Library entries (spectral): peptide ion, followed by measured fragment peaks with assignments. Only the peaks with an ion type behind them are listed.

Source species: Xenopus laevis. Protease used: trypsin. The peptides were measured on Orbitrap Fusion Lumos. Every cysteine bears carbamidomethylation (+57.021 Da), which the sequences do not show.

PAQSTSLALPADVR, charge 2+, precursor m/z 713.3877
101.071:22% <immonium Q>
141.102:25% <a_2>
169.097:30% <b_2>
175.119:14% <y_1>
198.087:5% <int QS-18>
200.103:5% <int AQ>
201.125:3% <int SL>
216.098:10% <int QS>
269.162:7% <a_3>
274.188:100% <y_2>
297.156:56% <b_3>
366.179:5% <b_4-18>
384.188:12% <b_4>
389.214:3% <y_3>
467.227:8% <b_5-18>
540.282:4% <y_5-17>
554.256:6% <b_6-18>
557.305:38% <y_5>
670.391:10% <y_6>
685.359:3% <b_7>
741.427:23% <y_7>
756.386:4% <b_8>
854.512:8% <y_8>
941.540:11% <y_9>
1042.587:8% <y_10>
1129.628:13% <y_11>
1257.679:4% <y_12>
1328.712:3% <y_13>
Match confidence: firm, 99%

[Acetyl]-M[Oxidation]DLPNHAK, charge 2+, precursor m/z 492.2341
110.071:7% <immonium H>
129.102:7% <y_1-18>
130.086:3% <y_1-17>
147.113:8% <y_1>
162.058:13% <a_1>
190.053:100% <b_1>
201.123:9% <y_2-17>
209.103:4% <int HA>
212.102:2% <int PN>
218.150:7% <y_2>
229.120:1% <int DL>
241.082:8% <b_2-64>
287.070:3% <b_2-18>
305.081:49% <b_2>
326.172:5% <int DLP>
349.162:5% <int PNH>
354.167:3% <b_3-64>
355.209:9% <y_3>
390.168:2% <a_3>
418.167:1% <b_3>
420.199:5% <int PNHA>
469.253:2% <y_4>
549.279:6% <y_5-17>
566.304:32% <y_5>
679.387:4% <y_6>
777.389:1% <y_7-17>
794.414:12% <y_7>
Match confidence: firm, 99%

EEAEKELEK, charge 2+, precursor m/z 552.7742
101.107:3% <immonium K>
102.055:36% <a_1>
129.102:91% <y_1-18>
130.086:40% <y_1-17>
147.112:100% <y_1>
173.092:6% <int EA-28>
201.086:20% <int EA>
231.097:63% <a_2>
241.082:40% <b_2-18>
243.135:4% <int EL>
258.145:26% <y_2-18>
259.092:41% <b_2>
276.156:21% <y_2>
312.119:20% <b_3-18>
330.129:6% <b_3>
371.228:4% <y_3-18>
389.240:16% <y_3>
423.732:13% <y_7^2>
488.252:6% <y_8^2>
500.271:13% <y_4-18>
518.284:14% <y_4>
543.768:56% <prec-18^2>
646.377:19% <y_5>
698.299:11% <b_6-18>
775.417:13% <y_6>
811.384:7% <b_7-18>
846.455:31% <y_7>
Match confidence: firm, 99%

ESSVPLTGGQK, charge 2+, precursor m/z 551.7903
102.055:4% <a_1>
129.102:7% <y_1-18>
147.113:7% <y_1>
286.104:21% <b_3-18>
304.113:8% <b_3>
350.704:12% <y_7^2>
385.170:10% <b_4-18>
389.216:6% <y_4>
490.263:10% <y_5>
682.390:7% <y_7-18>
700.398:100% <y_7>
886.502:10% <y_9>
Match confidence: firm, 99%

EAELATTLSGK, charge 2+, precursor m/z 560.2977
102.055:46% <a_1>
129.103:18% <y_1-18>
173.091:90% <a_2>
183.076:100% <b_2-18>
201.087:67% <b_2>
201.122:30% <int LS>
291.167:49% <y_3>
312.119:68% <b_3-18>
330.130:56% <b_3>
425.203:37% <b_4-18>
606.348:83% <y_6>
677.383:77% <y_7>
Match confidence: firm, 99%